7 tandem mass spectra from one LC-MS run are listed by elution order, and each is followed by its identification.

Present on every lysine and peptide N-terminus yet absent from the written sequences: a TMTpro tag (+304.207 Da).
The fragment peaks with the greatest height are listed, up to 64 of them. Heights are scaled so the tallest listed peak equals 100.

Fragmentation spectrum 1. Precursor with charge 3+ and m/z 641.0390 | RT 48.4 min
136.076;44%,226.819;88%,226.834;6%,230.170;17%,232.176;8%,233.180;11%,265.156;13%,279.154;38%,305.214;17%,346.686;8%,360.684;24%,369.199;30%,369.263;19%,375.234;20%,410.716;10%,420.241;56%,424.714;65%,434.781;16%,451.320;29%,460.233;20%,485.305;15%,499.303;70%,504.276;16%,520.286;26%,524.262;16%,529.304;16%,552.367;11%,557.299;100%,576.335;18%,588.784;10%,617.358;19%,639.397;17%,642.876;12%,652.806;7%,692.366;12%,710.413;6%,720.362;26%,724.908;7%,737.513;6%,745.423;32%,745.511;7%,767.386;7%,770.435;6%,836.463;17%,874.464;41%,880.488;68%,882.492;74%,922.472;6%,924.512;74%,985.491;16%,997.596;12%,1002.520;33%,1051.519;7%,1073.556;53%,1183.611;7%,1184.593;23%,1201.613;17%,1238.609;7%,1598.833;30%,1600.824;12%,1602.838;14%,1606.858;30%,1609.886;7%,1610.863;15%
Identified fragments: y1 = 451.320 | y2 = 552.367 | y3 = 639.397 | y4 = 770.435 | y6 = 924.512 | y8 = 1184.593 | b1 = 737.513 | b1²⁺ = 369.263 | b2²⁺ = 434.781 | b3 = 997.596 | b3²⁺ = 499.303 | b5²⁺ = 576.335 | intact tag = 305.214
Call: KMEPGMSTK
Match probability: 0.99
Other possibilities: nothing close
Mods: only the fixed ones
Elemental formula: C65[13C]21H148N14[15N]6O23S2
Species: Bdellovibrio bacteriovorus
Measured neutral mass: 1920.095 Da
Order not shown by the fragments: P4-G5

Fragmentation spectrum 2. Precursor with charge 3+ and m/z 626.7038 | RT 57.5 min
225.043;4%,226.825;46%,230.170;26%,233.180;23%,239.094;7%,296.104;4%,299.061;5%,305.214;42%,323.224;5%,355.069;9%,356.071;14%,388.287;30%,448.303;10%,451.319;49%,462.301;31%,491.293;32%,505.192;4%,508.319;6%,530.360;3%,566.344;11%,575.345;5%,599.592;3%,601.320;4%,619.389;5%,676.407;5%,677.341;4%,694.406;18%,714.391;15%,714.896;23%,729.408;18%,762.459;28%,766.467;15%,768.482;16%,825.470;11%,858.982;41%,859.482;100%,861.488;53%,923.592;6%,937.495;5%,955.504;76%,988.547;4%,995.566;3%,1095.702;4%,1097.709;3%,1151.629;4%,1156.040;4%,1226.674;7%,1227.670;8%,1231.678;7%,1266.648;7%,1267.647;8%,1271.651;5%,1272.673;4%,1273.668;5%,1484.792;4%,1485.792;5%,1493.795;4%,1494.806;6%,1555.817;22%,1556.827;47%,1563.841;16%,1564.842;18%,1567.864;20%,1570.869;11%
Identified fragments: y1 = 451.319 | y2 = 566.344 | y3 = 729.408 | y5 = 955.504 | y6²⁺ = 694.406 | b1 = 491.293 | b2 = 923.592 | b2²⁺ = 462.301 | b4²⁺ = 575.345 | b6²⁺ = 714.391 | y5-H2O = 937.495 | internal PEYD = 505.192 | intact tag = 305.214 | b6²⁺ 13C = 714.896
Call: WKPEYDK
Match probability: 0.98
Other possibilities: nothing close
Mods: only the fixed ones
Elemental formula: C70[13C]21H139N13[15N]6O22
Species: Bdellovibrio bacteriovorus
Measured neutral mass: 1877.090 Da
Order not shown by the fragments: P3-E4

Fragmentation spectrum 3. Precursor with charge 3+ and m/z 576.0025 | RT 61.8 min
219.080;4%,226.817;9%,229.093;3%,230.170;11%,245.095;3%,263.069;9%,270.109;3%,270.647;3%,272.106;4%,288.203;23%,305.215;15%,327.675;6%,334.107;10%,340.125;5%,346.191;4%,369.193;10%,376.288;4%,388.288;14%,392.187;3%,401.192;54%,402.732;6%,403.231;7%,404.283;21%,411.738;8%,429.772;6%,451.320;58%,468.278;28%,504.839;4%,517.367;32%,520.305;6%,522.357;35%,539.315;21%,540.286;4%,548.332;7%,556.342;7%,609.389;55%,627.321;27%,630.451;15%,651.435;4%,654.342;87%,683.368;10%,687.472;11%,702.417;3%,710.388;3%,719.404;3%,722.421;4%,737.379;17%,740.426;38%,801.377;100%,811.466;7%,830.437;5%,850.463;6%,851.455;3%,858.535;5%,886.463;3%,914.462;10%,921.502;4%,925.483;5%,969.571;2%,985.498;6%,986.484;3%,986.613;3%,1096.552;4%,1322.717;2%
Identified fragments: y2 = 288.203 | y3 = 403.231 | y4 = 540.286 | y4²⁺ = 270.647 | y5 = 627.321 | y8 = 925.483 | y10 = 1096.552 | y12 = 1322.717 | b1 = 404.283 | b2 = 517.367 | b3 = 630.451 | b4 = 687.472 | b6 = 858.535 | b7-NH3 = 969.571 | a1 = 376.288 | intact tag = 305.215
Call: VLLGNGQISHDLR
Match probability: 0.99
Other possibilities: nothing close
Mods: only the fixed ones
Elemental formula: C69[13C]7H129N21[15N]2O22
Species: Bdellovibrio bacteriovorus
Measured neutral mass: 1724.986 Da
Order not shown by the fragments: Q7-I8, L12-R13
Looks chimeric with: YADM[+15.9949]LAMSAK [z=3] - y1 = 451.320 | y2 = 522.357 | b2 = 539.315 | y3 = 609.389 | b3 = 654.342 | y4 = 740.426 | b4 = 801.377 | y5 = 811.466 | b5 = 914.462 | b6 = 985.498

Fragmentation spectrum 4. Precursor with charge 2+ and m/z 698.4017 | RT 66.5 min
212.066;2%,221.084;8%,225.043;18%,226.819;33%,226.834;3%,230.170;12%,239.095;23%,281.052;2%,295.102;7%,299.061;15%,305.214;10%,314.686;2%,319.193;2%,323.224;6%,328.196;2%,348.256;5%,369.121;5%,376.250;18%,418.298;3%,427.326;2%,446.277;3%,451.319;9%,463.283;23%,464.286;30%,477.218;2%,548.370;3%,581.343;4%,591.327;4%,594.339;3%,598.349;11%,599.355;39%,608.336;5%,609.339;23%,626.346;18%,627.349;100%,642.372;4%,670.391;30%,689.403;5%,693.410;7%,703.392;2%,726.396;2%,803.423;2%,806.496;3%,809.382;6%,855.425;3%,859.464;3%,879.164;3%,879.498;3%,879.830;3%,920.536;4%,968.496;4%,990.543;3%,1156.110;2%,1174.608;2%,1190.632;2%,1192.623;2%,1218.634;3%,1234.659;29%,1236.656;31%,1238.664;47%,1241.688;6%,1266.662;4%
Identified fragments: y6 = 703.392 | y9 = 990.543 | b3 = 594.339 | b4 = 693.410 | b5 = 806.496 | b6 = 920.536 | y3-NH3 = 328.196 | prec-H2O²⁺ = 689.403 | intact tag = 305.214
Call: TTSVLNMGLR
Match probability: 0.90
Other possibilities: nothing close
Mods: only the fixed ones
Elemental formula: C53[13C]7H107N15[15N]2O18S
Species: Bdellovibrio bacteriovorus
Measured neutral mass: 1394.789 Da
Order not shown by the fragments: T2-S3, M7-R10

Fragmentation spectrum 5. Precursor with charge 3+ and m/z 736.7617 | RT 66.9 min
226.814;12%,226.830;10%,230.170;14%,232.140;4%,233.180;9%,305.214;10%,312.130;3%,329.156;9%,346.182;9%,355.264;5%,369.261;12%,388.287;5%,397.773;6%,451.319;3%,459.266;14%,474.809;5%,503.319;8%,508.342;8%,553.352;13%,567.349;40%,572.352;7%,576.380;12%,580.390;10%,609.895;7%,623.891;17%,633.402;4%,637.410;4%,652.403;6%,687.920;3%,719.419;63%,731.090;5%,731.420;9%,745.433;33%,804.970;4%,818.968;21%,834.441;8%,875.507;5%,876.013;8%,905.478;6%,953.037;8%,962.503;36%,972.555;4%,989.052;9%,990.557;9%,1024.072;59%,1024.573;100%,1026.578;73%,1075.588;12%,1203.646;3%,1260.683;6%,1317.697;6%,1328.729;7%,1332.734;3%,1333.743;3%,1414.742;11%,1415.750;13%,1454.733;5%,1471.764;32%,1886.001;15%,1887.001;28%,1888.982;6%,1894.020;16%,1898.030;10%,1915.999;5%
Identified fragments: y2 = 232.140 | y3 = 346.182 | y4 = 459.266 | y5 = 572.352 | y6 = 719.419 | y7 = 834.441 | y8 = 905.478 | y9 = 962.503 | y10 = 1075.588 | y11 = 1203.646 | y13 = 1317.697 | y14 = 1414.742 | y15 = 1471.764 | b1²⁺ = 369.261 | b2²⁺ = 397.773 | b4²⁺ = 474.809 | b5²⁺ = 503.319 | b6²⁺ = 567.349 | b7²⁺ = 623.891 | b8²⁺ = 652.403 | b9²⁺ = 687.920 | b10²⁺ = 745.433 | b11²⁺ = 818.968 | b12²⁺ = 875.507 | y3-NH3 = 329.156 | y15-NH3 = 1454.733 | prec-NH3³⁺ = 731.090 | intact tag = 305.214 | prec-NH3³⁺ 13C = 731.420 | b12²⁺ 13C = 876.013 | y14 13C = 1415.750
Call: KGPGGQIGADFIINGR
Match probability: 0.99
Other possibilities: nothing close
Mods: only the fixed ones
Elemental formula: C86[13C]14H164N24[15N]4O27
Species: Bdellovibrio bacteriovorus
Measured neutral mass: 2207.263 Da
Order not shown by the fragments: G15-R16

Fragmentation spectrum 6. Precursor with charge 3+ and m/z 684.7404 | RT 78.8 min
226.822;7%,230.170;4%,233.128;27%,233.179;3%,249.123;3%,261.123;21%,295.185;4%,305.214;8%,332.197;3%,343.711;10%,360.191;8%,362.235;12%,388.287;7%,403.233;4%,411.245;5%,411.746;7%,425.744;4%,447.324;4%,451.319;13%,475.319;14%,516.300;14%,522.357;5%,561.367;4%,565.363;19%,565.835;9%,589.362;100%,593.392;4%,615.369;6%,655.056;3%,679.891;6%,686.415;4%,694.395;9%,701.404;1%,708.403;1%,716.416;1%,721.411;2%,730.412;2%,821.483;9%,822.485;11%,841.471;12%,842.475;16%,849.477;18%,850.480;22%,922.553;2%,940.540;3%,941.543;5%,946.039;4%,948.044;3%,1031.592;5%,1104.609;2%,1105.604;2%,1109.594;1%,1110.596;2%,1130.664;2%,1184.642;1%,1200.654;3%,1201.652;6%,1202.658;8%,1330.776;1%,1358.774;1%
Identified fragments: y2 = 522.357 | y3 = 593.392 | y6 = 922.553 | b6 = 1031.592 | b6²⁺ = 516.300 | b7 = 1130.664 | b7²⁺ = 565.835 | b8²⁺ = 615.369 | b9 = 1358.774 | b9²⁺ = 679.891 | b10²⁺ = 730.412 | b3-NH3 = 701.404 | b10-H2O²⁺ = 721.411 | a9 = 1330.776 | intact tag = 305.214
Call: RWALAEVVETAKA
Match probability: 0.90
Other possibilities: nothing close
Mods: only the fixed ones
Elemental formula: C81[13C]14H156N20[15N]4O25
Species: Bdellovibrio bacteriovorus
Measured neutral mass: 2051.199 Da
Order not shown by the fragments: R1-E6, K12-A13
Looks chimeric with: GINPYPYVFENK [z=3] - y1 = 451.319 | b2 = 475.319 | y2 = 565.363 | b3 = 589.362 | b4 = 686.415 | y4 = 841.471 | b5 = 849.477 | y5 = 940.540 | b7 = 1109.594 | y7 = 1200.654

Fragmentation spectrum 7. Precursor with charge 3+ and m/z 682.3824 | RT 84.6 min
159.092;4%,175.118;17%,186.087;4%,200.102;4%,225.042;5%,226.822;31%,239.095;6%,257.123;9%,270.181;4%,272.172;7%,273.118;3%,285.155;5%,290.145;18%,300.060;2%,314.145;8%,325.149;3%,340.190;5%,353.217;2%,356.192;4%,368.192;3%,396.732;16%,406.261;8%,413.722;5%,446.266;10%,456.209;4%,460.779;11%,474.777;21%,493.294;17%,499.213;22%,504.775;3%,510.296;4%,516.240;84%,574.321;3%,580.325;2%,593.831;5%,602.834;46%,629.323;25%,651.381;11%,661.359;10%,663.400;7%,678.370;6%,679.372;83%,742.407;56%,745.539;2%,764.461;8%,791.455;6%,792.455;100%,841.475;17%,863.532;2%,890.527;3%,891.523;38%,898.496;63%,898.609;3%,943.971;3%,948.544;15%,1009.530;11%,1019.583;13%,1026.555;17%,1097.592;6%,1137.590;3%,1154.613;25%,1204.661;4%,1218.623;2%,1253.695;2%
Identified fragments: y1 = 175.118 | y2 = 290.145 | y4 = 516.240 | y5 = 629.323 | y6 = 742.407 | y7 = 841.475 | y8 = 898.496 | y9 = 1026.555 | y10 = 1097.592 | y11 = 1154.613 | b1 = 406.261 | b2 = 493.294 | b3 = 679.372 | b4 = 792.455 | b5 = 891.523 | b6 = 948.544 | b7 = 1019.583 | b9 = 1204.661 | y2-NH3 = 273.118 | y4-NH3 = 499.213 | y9-NH3 = 1009.530 | y9-H2O²⁺ = 504.775 | y11-NH3 = 1137.590 | b3-H2O = 661.359 | a3 = 651.381 | a4 = 764.461 | a5 = 863.532 | internal QG = 186.087 | internal AQ = 200.102 | internal GAQ = 257.123 | internal LVG = 270.181 | internal QGV = 285.155 | internal GAQG = 314.145 | internal VGAQ = 356.192 | immonium W = 159.092
Call: TSWLVGAQGVLIPEDR
Match probability: 0.99
Other possibilities: nothing close
Mods: only the fixed ones
Elemental formula: C86[13C]7H150N22[15N]2O27
Species: Bdellovibrio bacteriovorus
Measured neutral mass: 2044.125 Da
Order not shown by the fragments: P13-E14

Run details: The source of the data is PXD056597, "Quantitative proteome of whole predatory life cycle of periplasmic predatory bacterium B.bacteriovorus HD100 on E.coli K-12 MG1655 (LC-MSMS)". Sample species: Bdellovibrio bacteriovorus HD100. Recorded for this sample: strain: HD100 and K-12 MG1655; material: cell pellet; genotype: wild type; medium: Ca/HEPES buffer. Proteolysis: trypsin. Mass spectrometer: Orbitrap Fusion Lumos.